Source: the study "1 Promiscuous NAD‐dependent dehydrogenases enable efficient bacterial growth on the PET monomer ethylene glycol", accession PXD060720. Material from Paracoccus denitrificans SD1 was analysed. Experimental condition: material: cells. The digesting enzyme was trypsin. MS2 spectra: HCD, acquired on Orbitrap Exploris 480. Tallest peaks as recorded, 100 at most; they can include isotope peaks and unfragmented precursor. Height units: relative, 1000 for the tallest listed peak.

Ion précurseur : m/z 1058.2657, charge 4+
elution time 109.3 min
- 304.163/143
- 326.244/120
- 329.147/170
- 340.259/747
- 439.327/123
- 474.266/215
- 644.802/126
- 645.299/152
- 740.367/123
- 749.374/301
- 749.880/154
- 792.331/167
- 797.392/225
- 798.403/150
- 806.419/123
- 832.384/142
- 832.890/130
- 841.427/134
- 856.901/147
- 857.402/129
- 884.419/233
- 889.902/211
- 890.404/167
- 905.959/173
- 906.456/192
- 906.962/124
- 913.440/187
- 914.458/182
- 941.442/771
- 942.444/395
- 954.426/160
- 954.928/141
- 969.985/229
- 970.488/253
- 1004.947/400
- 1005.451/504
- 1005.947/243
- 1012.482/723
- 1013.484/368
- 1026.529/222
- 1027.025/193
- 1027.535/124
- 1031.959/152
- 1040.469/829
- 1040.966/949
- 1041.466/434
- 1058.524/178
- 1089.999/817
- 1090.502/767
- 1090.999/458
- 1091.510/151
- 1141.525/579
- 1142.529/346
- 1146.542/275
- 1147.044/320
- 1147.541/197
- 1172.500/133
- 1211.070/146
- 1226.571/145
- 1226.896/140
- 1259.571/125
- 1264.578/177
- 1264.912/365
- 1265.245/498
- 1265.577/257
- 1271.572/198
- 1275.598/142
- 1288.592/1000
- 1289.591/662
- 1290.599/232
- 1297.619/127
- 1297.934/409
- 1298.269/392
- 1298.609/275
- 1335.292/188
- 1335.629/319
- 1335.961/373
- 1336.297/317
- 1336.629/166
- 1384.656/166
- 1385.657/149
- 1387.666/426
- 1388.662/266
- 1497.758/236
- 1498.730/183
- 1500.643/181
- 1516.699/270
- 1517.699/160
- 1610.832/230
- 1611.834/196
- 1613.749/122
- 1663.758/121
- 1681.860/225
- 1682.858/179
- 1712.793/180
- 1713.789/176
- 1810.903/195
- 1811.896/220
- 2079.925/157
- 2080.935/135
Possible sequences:
  ILLVDDEDDLREALAEQLVATEDFEVFEAGSGHEAVER | very strong, 99%
Elemental formula: C183H285N47O68 | Intensity explained: 84% | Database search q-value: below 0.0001 | Residues whose order the peaks leave open: D5-D8, D9-A13, H33-E34, A35-V36, E37-R38
Explained peaks:
304.163  y2
474.266  y4
740.367  y6
797.392  y7
884.419  y8
941.442  y9
1012.482  y10
1141.525  y11
1288.592  y12
644.802  y12(2+)
1387.666  y13
1516.699  y14
1663.758  y15
832.384  y15(2+)
889.902  y16(2+)
954.426  y17(2+)
1004.947  y18(2+)
2079.925  y19
1040.469  y19(2+)
1089.999  y20(2+)
1146.542  y21(2+)
1264.578  y34(3+)
1297.619  y35(3+)
1335.292  y36(3+)
340.259  b3
439.327  b4
913.440  b8
1497.758  b13
749.374  b13(2+)
1610.832  b14
1681.860  b15
841.427  b15(2+)
1810.903  b16
905.959  b16(2+)
969.985  b17(2+)
1026.529  b18(2+)
1271.572  y12-NH3
1031.959  y19-NH3(2+)
326.244  internal LLV
329.147  internal AEQ
645.299  y12(2+) isotope
749.880  b13(2+) isotope
832.890  y15(2+) isotope
890.404  y16(2+) isotope
906.456  b16(2+) isotope
906.962  b16(2+) 2nd isotope
942.444  y9 isotope
954.928  y17(2+) isotope
970.488  b17(2+) isotope
1005.451  y18(2+) isotope
1005.947  y18(2+) 2nd isotope
1013.484  y10 isotope
1027.025  b18(2+) isotope
1027.535  b18(2+) 2nd isotope
1040.966  y19(2+) isotope
1041.466  y19(2+) 2nd isotope
1090.502  y20(2+) isotope
1090.999  y20(2+) 2nd isotope
1091.510  y20(2+) 3rd isotope
1142.529  y11 isotope
1147.044  y21(2+) isotope
1147.541  y21(2+) 2nd isotope
1264.912  y34(3+) isotope
1265.245  y34(3+) 2nd isotope
1265.577  y34(3+) 3rd isotope
1289.591  y12 isotope
1290.599  y12 2nd isotope
1335.629  y36(3+) isotope
1335.961  y36(3+) 2nd isotope
1336.297  y36(3+) 3rd isotope
1388.662  y13 isotope
1517.699  y14 isotope
1611.834  b14 isotope
1682.858  b15 isotope
1811.896  b16 isotope
2080.935  y19 isotope